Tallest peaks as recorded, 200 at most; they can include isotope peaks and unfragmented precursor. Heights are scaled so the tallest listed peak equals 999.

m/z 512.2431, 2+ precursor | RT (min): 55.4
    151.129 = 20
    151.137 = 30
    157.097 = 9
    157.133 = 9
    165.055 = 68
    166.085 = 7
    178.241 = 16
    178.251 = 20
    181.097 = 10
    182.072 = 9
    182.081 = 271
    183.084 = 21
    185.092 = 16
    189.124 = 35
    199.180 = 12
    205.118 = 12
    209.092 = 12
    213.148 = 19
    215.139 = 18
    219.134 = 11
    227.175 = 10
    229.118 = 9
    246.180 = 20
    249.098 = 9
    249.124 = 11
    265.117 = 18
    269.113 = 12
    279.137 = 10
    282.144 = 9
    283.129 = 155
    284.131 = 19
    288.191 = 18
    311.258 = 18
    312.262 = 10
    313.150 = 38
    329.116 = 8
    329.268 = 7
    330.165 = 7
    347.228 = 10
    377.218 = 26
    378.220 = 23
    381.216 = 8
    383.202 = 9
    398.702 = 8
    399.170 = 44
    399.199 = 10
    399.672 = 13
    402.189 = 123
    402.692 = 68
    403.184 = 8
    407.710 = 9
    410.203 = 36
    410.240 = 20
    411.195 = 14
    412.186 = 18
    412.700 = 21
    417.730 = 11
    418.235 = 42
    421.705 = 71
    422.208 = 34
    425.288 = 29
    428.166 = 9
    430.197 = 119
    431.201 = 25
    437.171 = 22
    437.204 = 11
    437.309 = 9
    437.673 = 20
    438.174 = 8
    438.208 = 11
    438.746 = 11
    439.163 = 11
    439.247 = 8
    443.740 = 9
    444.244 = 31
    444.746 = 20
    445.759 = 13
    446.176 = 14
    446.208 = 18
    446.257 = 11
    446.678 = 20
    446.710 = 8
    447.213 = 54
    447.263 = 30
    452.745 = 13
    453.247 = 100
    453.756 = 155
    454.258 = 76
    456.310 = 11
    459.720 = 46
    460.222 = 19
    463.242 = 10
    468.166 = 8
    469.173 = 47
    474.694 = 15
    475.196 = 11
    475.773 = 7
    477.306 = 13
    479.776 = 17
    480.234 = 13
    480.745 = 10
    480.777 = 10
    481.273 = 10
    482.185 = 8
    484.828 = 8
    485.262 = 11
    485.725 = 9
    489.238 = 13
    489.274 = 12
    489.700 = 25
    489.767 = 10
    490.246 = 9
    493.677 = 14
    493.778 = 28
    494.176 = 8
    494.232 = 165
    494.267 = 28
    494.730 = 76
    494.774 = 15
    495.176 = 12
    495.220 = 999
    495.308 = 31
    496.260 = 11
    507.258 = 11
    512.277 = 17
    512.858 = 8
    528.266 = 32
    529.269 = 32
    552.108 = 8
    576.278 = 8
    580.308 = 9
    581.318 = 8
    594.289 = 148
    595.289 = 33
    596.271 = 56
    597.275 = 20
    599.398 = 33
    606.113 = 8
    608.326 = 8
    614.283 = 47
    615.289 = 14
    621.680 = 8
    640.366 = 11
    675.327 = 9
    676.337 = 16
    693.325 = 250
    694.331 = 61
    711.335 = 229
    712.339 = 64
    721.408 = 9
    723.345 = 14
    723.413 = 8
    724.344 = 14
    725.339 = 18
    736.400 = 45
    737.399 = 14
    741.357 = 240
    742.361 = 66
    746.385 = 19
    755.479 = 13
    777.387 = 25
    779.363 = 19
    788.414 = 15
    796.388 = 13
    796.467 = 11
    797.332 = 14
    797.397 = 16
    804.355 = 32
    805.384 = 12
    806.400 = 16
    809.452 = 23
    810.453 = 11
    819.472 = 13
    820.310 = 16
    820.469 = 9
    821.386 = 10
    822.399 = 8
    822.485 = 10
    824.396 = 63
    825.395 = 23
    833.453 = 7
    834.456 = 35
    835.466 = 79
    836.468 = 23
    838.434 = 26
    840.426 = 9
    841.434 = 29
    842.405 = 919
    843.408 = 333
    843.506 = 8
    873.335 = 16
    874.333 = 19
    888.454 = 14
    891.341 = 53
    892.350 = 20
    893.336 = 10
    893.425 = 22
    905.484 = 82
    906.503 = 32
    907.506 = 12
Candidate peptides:
#1 SPQPPSFTY	confident, 99%
Calculated mass: 1022.4709 Da | Precursor mass error: +0.7 ppm | Cleavages seen: 7 of 8 | From protein: Zyxin (ZYX, Q15942) | Protein positions: 308-316 | Species: Homo sapiens | Stretches of unproven order: S1-P2
Assignments: 157.10 = a2; 182.08 = y1; 183.08 = y1 isotope; 185.09 = b2; 249.12 = internal-FT; 265.12 = y2-H2O; 282.14 = internal-PPS; 283.13 = y2; 284.13 = y2 isotope; 313.15 = b3; 410.20 = b4; 412.19 = y3-H2O; 430.20 = y3; 431.20 = y3 isotope; 507.26 = b5; 576.28 = b6-H2O; 594.29 = b6; 595.29 = b6 isotope; 596.27 = y5-H2O; 597.28 = y5-H2O isotope; 614.28 = y5; 615.29 = y5 isotope; 693.33 = y6-H2O; 694.33 = y6-H2O isotope; 711.34 = y6; 712.34 = y6 isotope; 723.35 = b7-H2O; 741.36 = b7; 742.36 = b7 isotope; 821.39 = y7-H2O; 824.40 = b8-H2O; 825.40 = b8-H2O isotope; 842.41 = b8; 843.41 = b8 isotope

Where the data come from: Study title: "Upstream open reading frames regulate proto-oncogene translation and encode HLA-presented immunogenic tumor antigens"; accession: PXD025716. The sample comes from Homo sapiens. No digest: the peptides were measured without adding a protease. The fragments were produced by CID.